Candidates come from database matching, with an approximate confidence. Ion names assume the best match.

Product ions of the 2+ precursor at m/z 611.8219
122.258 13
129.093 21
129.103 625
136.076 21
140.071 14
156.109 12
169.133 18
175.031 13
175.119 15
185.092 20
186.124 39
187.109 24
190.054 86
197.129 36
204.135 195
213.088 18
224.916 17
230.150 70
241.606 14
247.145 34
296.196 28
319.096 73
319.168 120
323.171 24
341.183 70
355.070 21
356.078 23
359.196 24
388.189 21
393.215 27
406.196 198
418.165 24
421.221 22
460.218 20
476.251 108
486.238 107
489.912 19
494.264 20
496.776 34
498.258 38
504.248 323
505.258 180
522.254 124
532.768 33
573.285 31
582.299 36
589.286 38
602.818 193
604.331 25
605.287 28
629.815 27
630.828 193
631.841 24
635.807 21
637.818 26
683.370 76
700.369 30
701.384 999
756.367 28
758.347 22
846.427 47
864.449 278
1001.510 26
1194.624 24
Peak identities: [(204.135, "y2+"), (406.196, "y4+"), (505.258, "y5+"), (604.331, "y6+"), (701.384, "y7+"), (864.449, "y8+"), (496.776, "y9++"), (359.196, "b3+"), (522.254, "b4+"), (129.103, "y1-H2O+"), (186.124, "y2-H2O+"), (187.109, "y2-NH3+"), (683.370, "y7-H2O+"), (213.088, "b2-H2O+"), (341.183, "b3-H2O+"), (504.248, "b4-H2O+"), (700.369, "b6-H2O+"), (494.264, "a4+"), (602.818, "parent-H2O++"), (169.133, "internal-PV-CO"), (197.129, "internal-PV"), (230.150, "internal-TK"), (296.196, "internal-PVV"), (393.215, "internal-TKY"), (498.258, "internal-PVVSD"), (136.076, "imm(Y)")]
Proposed sequence: ETKYPVVSDGK
ID confidence: 99%
Mods: none | Theoretical neutral mass: 1221.6241 Da | Error: +4.2 ppm | Protein match: Procollagen-lysine,2-oxoglutarate 5-dioxygenase 1 (PLOD1, Q02809) | Protein's organism: Homo sapiens | Neutral mass: 1221.629 Da

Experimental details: Derived from Homo sapiens. Fragmentation | HCD.